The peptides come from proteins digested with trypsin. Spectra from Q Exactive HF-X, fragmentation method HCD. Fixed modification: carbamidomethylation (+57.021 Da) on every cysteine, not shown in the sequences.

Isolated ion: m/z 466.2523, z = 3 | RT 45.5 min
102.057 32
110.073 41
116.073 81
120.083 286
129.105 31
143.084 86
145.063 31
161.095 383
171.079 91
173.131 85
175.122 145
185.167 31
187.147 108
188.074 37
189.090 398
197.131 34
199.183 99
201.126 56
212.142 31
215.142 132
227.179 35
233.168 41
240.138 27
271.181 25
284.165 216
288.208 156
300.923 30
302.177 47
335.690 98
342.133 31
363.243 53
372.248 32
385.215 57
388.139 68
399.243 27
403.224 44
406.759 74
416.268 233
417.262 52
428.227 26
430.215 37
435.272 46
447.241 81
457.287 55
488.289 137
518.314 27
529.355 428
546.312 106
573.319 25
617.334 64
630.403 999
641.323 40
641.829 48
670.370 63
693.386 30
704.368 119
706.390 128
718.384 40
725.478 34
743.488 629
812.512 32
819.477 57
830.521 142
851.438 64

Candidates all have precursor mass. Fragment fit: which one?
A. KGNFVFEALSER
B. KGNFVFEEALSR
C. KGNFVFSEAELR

C; KGNFVFSEAELR. Matched b and y ions per candidate: 5 for A, 5 for B and 8 for C.

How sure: 99%
Peak assignments:
y1 +R 175.122
y2 +L 288.208
y4 +AE 488.289
y5 +E 617.334
y6 +S 704.368
y7 +F 851.438
b4 447.241
b5 +V 546.312
b6 +F 693.386
y2-NH3 271.181
y3-H2O 399.243
b4-NH3 430.215
a5 518.314
E immonium 102.057
F immonium 120.083
Likely also present: TSLTIQLR (2+, m/z 466.29): b2 189.090, b3 302.177, b4 403.224, y3 416.268, y4 529.355, y5 630.403, y6 743.488, y7 830.521